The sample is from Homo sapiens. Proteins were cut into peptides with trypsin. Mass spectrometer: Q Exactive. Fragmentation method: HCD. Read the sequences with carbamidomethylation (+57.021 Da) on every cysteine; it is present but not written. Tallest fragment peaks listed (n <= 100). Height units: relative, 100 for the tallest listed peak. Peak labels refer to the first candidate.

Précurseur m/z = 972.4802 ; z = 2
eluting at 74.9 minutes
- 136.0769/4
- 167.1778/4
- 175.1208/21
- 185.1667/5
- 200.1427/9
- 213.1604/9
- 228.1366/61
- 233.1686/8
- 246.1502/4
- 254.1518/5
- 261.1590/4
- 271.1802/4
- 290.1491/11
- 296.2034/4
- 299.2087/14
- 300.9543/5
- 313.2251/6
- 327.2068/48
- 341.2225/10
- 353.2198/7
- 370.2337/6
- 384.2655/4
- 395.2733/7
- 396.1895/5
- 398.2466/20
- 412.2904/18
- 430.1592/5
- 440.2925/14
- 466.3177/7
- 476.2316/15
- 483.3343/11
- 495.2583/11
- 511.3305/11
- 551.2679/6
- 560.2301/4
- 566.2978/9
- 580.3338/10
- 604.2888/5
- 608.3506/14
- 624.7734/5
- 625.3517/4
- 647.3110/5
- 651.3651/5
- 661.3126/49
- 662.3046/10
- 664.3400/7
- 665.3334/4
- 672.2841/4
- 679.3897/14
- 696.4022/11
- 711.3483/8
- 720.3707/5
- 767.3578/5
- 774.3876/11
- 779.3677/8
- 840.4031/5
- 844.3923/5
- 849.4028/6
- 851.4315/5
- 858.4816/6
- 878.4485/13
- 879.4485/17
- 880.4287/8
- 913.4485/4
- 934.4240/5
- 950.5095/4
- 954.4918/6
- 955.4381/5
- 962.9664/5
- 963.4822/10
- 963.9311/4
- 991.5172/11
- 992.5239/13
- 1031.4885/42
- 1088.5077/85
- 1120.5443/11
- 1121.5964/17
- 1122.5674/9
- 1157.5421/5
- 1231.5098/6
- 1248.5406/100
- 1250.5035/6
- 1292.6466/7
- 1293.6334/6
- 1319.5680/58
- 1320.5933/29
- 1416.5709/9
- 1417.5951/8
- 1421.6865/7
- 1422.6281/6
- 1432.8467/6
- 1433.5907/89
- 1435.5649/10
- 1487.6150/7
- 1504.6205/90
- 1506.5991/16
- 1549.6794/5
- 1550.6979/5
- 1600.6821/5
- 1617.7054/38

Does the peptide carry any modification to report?
No, nothing to report.

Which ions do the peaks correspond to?
y1 = 175.1208; internal IV-CO = 185.1667; a3 = 200.1427; internal IV = 213.1604; b3 = 228.1366; y2 = 290.1491; a4 = 299.2087; b4 = 327.2068; internal VLAN = 398.2466; b5 = 440.2925; y3 = 476.2316; a6 = 483.3343; b6 = 511.3305; y4 = 604.2888; b7-NH3 = 608.3506; y10(2+) = 624.7734; y5 = 661.3126; b8-NH3 = 679.3897; b8 = 696.4022; y6 = 774.3876; y7 = 934.4240; prec-H2O(2+) = 963.4822; b11-H2O = 992.5239; y8 = 1031.4885; y9 = 1088.5077; y10-NH3 = 1231.5098; y10 = 1248.5406; y11 = 1319.5680; y12-NH3 = 1416.5709; y13-NH3 = 1487.6150

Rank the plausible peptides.
GGIVLANACGPCIGQWDR (prob. 0.99)

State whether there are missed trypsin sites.
None.

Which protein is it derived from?
Aconitate hydratase, mitochondrial (ACO2, Q99798), residues 440 to 457.